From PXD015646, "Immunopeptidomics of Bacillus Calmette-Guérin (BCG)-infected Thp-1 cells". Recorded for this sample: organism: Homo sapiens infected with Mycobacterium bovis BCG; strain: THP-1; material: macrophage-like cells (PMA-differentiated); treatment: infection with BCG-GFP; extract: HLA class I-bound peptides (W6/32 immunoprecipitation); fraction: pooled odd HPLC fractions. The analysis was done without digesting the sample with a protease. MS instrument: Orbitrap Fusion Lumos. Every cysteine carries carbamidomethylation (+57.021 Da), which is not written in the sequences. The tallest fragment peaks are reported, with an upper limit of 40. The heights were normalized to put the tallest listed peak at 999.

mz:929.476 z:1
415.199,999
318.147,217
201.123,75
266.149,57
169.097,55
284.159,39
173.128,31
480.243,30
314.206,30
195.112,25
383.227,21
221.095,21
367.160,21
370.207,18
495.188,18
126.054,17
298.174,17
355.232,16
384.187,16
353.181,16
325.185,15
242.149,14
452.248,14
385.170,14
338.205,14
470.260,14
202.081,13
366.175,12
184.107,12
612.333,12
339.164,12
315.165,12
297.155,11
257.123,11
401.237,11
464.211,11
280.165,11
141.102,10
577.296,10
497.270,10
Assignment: SLISNPPAM
ID confidence: firm, 99%
PTMs: none
Elemental formula: C40H68N10O13S
Matched intensity: 81%
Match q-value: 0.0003
Peak annotations: 141.102 (int(PA-28)), 169.097 (int(PA)), 173.128 (a2), 195.112 (int(PP)), 201.123 (b2), 202.081 (int(SN)), 221.095 (y2), 266.149 (int(PPA)), 297.155 (int(ISN-18)), 314.206 (b3), 315.165 (int(ISN)), 318.147 (y3), 383.227 (b4-18), 401.237 (b4), 415.199 (y4), 497.270 (b5-18), 612.333 (b6)